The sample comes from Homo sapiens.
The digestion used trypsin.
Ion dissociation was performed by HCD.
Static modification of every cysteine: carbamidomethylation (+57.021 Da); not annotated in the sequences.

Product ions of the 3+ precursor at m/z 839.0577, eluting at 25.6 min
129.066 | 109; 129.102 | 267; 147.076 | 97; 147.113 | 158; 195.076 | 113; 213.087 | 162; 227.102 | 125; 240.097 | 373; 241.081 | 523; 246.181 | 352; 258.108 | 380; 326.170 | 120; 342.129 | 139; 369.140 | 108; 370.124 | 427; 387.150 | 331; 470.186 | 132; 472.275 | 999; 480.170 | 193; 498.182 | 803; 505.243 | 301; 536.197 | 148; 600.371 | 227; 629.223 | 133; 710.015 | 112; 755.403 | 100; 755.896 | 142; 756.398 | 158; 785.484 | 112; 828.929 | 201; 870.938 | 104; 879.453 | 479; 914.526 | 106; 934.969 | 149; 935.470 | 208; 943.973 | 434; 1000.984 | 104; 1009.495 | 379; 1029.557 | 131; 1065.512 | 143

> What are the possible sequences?
[Gln->pyro-Glu]-QEEQMETEQQNKDEGKKPEVK (0.99)

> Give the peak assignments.
129.102: y1-H2O | 147.113: y1 | 213.087: a2 | 227.102: internal PE | 240.097: internal EQ-H2O | 241.081: b2 | 246.181: y2 | 258.108: internal EQ | 326.170: internal PEV | 342.129: a3 | 369.140: internal EEQ-H2O | 370.124: b3 | 387.150: internal EEQ | 470.186: a4 | 472.275: y4 | 480.170: b4-H2O | 498.182: b4 | 600.371: y5 | 629.223: b5 | 755.403: y13-H2O(2+) | 755.896: y13-NH3(2+) | 756.398: y13-NH3(2+)+i | 785.484: y7 | 828.929: y14(2+) | 870.938: y15-NH3(2+) | 879.453: y15(2+) | 914.526: y8 | 934.969: y16-H2O(2+) | 935.470: y16-H2O(2+)+i | 943.973: y16(2+) | 1000.984: y17-NH3(2+) | 1009.495: y17(2+) | 1029.557: y9

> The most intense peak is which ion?
The ion observed at m/z 472.275 is y4. It represents the last 4 residues (PEVK), charge 1+.

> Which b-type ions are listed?
b2, b3, b4 and b5.

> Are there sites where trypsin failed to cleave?
n = 2; after K12 and K16.

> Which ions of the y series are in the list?
y1, y2, y4, y5, y7, y8, y9, y14, y15, y16 and y17.